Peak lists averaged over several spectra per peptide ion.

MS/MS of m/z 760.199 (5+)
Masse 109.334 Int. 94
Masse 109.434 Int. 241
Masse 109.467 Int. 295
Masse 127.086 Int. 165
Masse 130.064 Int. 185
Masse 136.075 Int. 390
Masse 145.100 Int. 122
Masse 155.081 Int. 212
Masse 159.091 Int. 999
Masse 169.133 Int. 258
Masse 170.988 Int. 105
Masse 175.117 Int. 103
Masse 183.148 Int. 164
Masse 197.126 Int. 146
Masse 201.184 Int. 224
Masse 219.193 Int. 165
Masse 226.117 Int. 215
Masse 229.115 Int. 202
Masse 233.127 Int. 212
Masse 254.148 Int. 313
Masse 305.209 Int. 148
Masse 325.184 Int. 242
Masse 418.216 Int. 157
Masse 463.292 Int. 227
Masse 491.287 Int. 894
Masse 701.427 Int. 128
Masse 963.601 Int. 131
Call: [iTRAQ8plex]-WPLGWPVGAFPGPQGPYYC[Carbamidomethyl]GVGADK[iTRAQ8plex]IWGR
Reliability: 60%
Ions assigned: 175.117 y1 | 418.216 y3 | 963.601 y5 | 491.287 b1 | 701.427 b3 | 463.292 a1 | 127.086 int PG-CO | 155.081 int PG | 169.133 int PV-CO | 197.126 int PV | 226.117 int PQ | 254.148 int PVG | 325.184 int PVGA | 136.075 immonium Y | 159.091 immonium W | 305.209 intact tag

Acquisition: The sample originates from Arabidopsis thaliana. Fragmentation mode: HCD.